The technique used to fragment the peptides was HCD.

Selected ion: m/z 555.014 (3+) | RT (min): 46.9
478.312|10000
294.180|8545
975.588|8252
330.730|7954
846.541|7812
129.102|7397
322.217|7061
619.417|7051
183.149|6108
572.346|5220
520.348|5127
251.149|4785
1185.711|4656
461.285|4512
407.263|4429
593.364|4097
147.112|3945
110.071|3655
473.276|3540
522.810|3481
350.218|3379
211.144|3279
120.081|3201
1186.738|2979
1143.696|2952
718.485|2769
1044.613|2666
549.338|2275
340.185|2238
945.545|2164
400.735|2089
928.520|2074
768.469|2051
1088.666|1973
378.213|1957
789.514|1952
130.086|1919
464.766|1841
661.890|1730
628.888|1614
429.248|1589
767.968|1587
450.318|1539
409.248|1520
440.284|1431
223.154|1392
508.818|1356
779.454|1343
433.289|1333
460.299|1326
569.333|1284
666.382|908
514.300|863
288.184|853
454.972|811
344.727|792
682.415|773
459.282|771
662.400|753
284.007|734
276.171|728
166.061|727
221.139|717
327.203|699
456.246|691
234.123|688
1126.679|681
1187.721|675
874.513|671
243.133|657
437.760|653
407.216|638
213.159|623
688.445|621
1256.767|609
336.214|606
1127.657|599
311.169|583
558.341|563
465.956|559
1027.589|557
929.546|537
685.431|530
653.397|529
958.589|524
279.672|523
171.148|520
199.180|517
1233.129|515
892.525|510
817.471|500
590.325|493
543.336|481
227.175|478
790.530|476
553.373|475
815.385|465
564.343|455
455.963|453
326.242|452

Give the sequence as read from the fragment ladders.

Precursor (3+) at m/z 555.014: neutral mass 1662.020 Da.

The y series is read from the C-terminus and starts from water plus a proton (19.018):
y1 147.112: +128.094 = K
y2 294.180: +147.068 = F
y3 407.263: +113.083 = L/I
y4 520.348: +113.085 = L/I
y5 619.417: +99.069 = V
y6 718.485: +99.068 = V
y7 789.514: +71.029 = A
y8 846.541: +57.027 = G
y9 975.588: +129.047 = E
y10 1088.666: +113.078 = L/I
y11 1185.711: +97.045 = P
From the last y ion to the whole peptide (MH+): 477.32 = an unresolved gap

b fragments, read from the N-terminus, starting with one proton (1.007):
b ion 478.312: +477.305 = an unresolved gap
b ion 688.445: +210.133 = possibly L/I + P
b ion 874.513: +186.068 = possibly W, or A + D, or E + G
b ion 945.545: +71.032 = A
b ion 1044.613: +99.068 = V
b ion 1143.696: +99.083 = V
b ion 1256.767: +113.071 = L/I
Remainder from the last b ion to MH+ minus water: 388.25 = an unresolved gap

These steps get as far as <gap 477.305>PLEGAVVLLFK, leaving the gaps open. L stands for leucine or isoleucine, which have the same mass.

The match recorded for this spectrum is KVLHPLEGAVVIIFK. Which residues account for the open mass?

Gap 477.305 -> KVLH (477.306)
Calculated mass 1662.023 Da; observed 1662.020 Da.

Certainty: almost certain, 99%
Annotation: 147.11 (y1) | 294.18 (y2) | 407.26 (y3) | 520.35 (y4) | 619.42 (y5) | 718.49 (y6) | 789.51 (y7) | 846.54 (y8) | 975.59 (y9) | 1088.67 (y10) | 1185.71 (y11) | 593.36 (y11^2) | 661.89 (y12^2) | 767.97 (y14^2) | 478.31 (b4) | 288.18 (b5^2) | 688.45 (b6) | 344.73 (b6^2) | 409.25 (b7^2) | 874.51 (b8) | 437.76 (b8^2) | 945.55 (b9) | 473.28 (b9^2) | 1044.61 (b10) | 522.81 (b10^2) | 1143.70 (b11) | 572.35 (b11^2) | 1256.77 (b12) | 628.89 (b12^2) | 685.43 (b13^2) | 129.10 (y1-18) | 130.09 (y1-17) | 276.17 (y2-18) | 211.14 (b2-17) | 460.30 (b4-18) | 461.29 (b4-17) | 558.34 (b5-17) | 279.67 (b5-17^2) | 336.21 (b6-17^2) | 400.74 (b7-17^2) | 429.25 (b8-17^2) | 928.52 (b9-17) | 464.77 (b9-17^2) | 1027.59 (b10-17) | 514.30 (b10-17^2) | 450.32 (a4) | 549.34 (precursor-17^3) | 199.18 (internal-II-28) | 213.16 (internal-VL) | 223.15 (internal-LH-28) | 227.18 (internal-II) | 243.13 (internal-LE) | 251.15 (internal-LH) | 326.24 (internal-VII) | 327.20 (internal-GAVV) | 340.19 (internal-PLE) | 350.22 (internal-VLH) | 110.07 (imm. H) | 120.08 (imm. F) | 768.47 (y14^2 M+1)